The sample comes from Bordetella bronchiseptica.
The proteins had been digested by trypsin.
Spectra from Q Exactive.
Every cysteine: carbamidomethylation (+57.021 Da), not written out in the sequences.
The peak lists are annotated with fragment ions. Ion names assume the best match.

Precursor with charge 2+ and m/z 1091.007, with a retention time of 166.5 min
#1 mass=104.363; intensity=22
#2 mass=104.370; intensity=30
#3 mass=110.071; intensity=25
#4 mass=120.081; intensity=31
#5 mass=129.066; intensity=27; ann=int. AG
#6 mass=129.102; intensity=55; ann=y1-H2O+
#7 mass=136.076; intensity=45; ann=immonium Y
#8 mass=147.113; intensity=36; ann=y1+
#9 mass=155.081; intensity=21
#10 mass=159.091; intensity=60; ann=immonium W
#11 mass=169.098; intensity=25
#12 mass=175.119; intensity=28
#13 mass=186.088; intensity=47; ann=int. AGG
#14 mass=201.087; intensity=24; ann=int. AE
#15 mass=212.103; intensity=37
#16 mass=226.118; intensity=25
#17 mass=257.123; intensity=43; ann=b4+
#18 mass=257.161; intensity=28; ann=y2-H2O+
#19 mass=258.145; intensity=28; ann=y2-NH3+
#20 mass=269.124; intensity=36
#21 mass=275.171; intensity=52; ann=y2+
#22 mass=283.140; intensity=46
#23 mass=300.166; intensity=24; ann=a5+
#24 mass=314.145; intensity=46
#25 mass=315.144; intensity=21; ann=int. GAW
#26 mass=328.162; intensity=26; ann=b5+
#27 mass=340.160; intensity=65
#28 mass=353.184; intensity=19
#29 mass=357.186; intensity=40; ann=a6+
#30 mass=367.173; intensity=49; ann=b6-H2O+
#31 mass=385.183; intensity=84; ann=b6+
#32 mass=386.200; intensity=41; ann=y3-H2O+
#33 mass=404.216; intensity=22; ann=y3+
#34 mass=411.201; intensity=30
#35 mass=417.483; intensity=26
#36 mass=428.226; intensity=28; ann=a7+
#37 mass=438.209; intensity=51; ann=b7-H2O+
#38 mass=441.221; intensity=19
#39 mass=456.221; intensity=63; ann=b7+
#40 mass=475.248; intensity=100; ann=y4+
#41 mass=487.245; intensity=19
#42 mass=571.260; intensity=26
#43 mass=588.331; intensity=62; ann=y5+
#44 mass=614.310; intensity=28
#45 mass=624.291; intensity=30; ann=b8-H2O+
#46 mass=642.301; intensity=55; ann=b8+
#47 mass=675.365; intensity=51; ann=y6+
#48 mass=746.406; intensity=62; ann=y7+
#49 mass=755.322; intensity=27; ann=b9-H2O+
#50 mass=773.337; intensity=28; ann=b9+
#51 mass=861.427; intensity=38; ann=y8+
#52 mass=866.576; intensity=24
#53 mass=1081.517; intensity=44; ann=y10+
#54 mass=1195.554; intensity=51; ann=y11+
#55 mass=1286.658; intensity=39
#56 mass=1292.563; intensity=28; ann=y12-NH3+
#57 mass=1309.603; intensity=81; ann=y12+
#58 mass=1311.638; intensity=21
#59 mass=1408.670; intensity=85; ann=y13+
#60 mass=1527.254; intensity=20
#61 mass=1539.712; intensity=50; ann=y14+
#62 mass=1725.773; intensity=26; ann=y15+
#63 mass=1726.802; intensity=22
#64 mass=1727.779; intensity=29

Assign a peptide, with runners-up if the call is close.
AAGGAGAWMVNNGYDASLAEQK (confident, 99%)

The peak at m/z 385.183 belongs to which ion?
m/z 385.183, ion b6+, the first 6 residues (AAGGAG), charge 1+.

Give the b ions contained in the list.
b4, b5, b6, b7, b8 and b9.